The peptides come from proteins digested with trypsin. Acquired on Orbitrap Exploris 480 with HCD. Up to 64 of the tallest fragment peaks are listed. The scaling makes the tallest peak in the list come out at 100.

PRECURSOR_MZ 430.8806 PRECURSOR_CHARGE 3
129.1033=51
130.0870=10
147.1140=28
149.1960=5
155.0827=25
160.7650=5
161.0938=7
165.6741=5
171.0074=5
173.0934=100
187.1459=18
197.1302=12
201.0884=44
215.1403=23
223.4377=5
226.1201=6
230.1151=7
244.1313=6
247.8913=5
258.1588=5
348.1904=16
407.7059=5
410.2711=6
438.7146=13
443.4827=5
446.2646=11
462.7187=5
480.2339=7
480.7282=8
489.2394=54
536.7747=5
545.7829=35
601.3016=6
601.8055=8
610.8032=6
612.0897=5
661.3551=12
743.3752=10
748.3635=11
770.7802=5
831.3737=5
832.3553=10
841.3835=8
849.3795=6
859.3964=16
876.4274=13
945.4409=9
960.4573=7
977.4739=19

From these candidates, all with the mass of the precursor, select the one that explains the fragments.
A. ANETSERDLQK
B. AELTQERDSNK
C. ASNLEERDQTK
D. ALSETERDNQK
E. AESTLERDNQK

The answer is B, AELTQERDSNK. Series b and y, matched ions: 1 for A, 9 for B, 1 for C, 1 for D and 3 for E.

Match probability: 99%
Peak assignments: y1 (147.1140), y3 (348.1904), y6 (748.3635), y7 (876.4274), y7++ (438.7146), y8 (977.4739), y8++ (489.2394), y9++ (545.7829), b2 (201.0884), y1-H2O (129.1033), y1-NH3 (130.0870), y2-NH3 (244.1313), y7-NH3 (859.3964), y8-H2O++ (480.2339), y8-NH3++ (480.7282), y9-H2O++ (536.7747), a2 (173.0934), int LT-CO (187.1459), int LT-H2O (197.1302), int LT (215.1403), int TQ (230.1151)